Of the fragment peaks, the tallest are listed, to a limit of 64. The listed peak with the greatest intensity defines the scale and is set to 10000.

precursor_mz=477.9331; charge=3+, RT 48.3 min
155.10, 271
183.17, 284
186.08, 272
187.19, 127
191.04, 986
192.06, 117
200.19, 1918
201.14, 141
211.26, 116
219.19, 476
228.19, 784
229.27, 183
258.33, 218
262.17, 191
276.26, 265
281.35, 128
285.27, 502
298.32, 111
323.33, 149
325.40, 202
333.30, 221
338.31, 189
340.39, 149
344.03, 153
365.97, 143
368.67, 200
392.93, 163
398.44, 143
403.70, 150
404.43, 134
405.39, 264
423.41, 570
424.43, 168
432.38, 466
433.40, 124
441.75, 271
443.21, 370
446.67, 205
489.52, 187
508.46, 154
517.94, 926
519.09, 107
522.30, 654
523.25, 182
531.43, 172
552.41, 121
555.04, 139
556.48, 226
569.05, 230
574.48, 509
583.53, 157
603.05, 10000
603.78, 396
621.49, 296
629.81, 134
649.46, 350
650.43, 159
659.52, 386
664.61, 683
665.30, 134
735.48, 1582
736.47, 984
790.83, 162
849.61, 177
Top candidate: NLGIGKISPFEEK (99%)
Elemental formula: C65H106N16O20; Mass error: +0.4 ppm; Bond coverage: 7 of 12; Order not fixed by the main ion series: G5-S8, P9-F10, E12-K13
Peak assignments: y2 +EK 276.26, y3 +E 405.39, y5 +PF 649.46, y5²⁺ 325.40, y9²⁺ 517.94, y10²⁺ +I 574.48, y11²⁺ +G 603.05, y12²⁺ +L 659.52, b2 +NL 228.19, b3 +G 285.27, y2-H2O 258.33, y5 iso1 650.43

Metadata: The sample is from Sus scrofa domesticus. Sample details: strain: Pietrain; material: epididymal spermatozoa; health: mature fertile; fraction: gel band 19; extract: SDS extraction, SDS-PAGE in-gel tryptic digest. Cleavage enzyme: trypsin. Acquired on LTQ Orbitrap Velos with CID. Low-resolution MS/MS; allow 0.5 m/z on fragment masses.